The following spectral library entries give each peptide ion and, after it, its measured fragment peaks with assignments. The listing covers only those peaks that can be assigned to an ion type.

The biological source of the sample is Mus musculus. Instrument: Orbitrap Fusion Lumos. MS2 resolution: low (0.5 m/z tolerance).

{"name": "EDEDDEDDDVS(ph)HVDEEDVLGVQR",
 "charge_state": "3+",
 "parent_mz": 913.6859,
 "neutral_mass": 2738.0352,
 "mzs": [152.0, 175.1, 245.0, 303.1, 459.1, 572.2, 671.3, 672.3, 786.4, 840.1, 897.6, 1159.4, 1160.5, 1258.4, 1259.4],
 "intensities": [56, 36, 100, 31, 51, 67, 51, 25, 30, 22, 29, 97, 27, 25, 22],
 "ion": ["y2++", "y1", "b2", "y2", "y4", "y5", "y6", "y6 isotope", "y7", "y15-H3PO4++", "y16-H3PO4++", "y10", "y10 isotope", "y11", "y11 isotope"]}
Posterior probability: 0.99